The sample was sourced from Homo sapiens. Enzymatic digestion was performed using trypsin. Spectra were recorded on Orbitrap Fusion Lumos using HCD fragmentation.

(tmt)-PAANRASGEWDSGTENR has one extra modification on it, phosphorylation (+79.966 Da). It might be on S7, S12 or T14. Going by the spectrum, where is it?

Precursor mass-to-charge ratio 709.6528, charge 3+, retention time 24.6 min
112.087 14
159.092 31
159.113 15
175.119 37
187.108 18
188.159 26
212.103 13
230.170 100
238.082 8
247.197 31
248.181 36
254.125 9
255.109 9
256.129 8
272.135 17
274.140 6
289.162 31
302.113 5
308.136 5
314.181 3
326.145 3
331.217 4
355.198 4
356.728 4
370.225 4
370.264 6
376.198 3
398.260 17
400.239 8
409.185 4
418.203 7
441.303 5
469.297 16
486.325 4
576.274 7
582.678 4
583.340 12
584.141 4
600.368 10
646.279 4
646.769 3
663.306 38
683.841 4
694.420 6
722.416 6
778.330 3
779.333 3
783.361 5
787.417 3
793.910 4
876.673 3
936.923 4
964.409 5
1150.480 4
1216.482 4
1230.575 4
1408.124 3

A fit to y6 at 663.306, y8 at 964.409 and y10 at 1150.480 is obtained with S7 and not with S12. The site that agrees with y5 at 576.274, y6 at 663.306 and y8 at 964.409 is S7 and not T14. With the modification at S7, the peptide reads (tmt)-PAANRAS(ph)GEWDSGTENR.

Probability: 0.99
Peak annotations: y1 (175.119); y2 (289.162); y3 (418.203); y5 (576.274); y6 (663.306); y7 (778.330); y8 (964.409); y10 (1150.480); b2 (398.260); b3 (469.297); b4 (583.340); b5²⁺ (370.225); y2-NH3 (272.135); y6-NH3 (646.279); b5-NH3 (722.416); b11-H3PO4²⁺ (683.841); a2 (370.264); a3 (441.303); immonium R-NH3 (112.087); immonium W (159.092); cleaved tag (230.170)